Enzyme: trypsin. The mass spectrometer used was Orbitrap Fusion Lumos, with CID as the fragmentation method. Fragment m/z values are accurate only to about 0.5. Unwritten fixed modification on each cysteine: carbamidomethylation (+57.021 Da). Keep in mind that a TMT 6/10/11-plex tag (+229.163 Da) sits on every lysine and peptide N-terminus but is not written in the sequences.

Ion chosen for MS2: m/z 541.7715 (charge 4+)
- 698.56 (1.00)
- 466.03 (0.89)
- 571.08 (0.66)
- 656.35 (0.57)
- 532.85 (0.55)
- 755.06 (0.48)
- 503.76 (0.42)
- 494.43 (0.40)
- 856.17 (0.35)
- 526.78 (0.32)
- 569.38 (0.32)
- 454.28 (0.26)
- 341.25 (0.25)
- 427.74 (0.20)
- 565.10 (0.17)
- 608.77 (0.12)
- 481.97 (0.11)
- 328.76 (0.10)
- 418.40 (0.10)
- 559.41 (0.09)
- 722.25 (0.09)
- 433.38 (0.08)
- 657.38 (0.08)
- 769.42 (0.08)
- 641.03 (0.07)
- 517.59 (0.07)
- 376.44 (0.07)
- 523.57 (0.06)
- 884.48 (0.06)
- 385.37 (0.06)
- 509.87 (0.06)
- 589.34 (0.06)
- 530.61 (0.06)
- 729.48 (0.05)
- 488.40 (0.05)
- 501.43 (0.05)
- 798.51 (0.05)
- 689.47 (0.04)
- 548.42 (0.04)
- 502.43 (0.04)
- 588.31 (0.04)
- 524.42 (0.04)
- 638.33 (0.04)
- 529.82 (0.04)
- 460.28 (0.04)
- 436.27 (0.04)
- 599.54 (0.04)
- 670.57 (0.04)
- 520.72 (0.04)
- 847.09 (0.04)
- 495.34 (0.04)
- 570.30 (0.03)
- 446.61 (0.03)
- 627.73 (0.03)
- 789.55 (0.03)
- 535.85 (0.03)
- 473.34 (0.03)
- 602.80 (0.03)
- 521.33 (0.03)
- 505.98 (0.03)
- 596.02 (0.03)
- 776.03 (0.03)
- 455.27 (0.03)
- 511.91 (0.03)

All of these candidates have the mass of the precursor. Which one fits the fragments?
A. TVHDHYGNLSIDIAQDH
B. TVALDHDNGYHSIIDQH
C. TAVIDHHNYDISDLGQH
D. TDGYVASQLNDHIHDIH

TAVIDHHNYDISDLGQH, listed as C.

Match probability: 0.99
Peak labels: 341.25 -> y(3), 454.28 -> y(4), 569.38 -> y(5), 656.35 -> y(6), 328.76 -> y(6)^2, 769.42 -> y(7), 884.48 -> y(8), 501.43 -> b(3), 729.48 -> b(5), 559.41 -> b(8)^2, 698.56 -> b(10)^2, 466.03 -> b(10)^3, 755.06 -> b(11)^2, 503.76 -> b(11)^3, 532.85 -> b(12)^3, 856.17 -> b(13)^2, 571.08 -> b(13)^3, 608.77 -> b(14)^3, 436.27 -> y(4)-H2O, 638.33 -> y(6)-H2O, 473.34 -> a(3), 427.74 -> b(9)^3 or y(11)-H2O^3, 455.27 -> y(4) M+1, 570.30 -> y(5) M+1, 657.38 -> y(6) M+1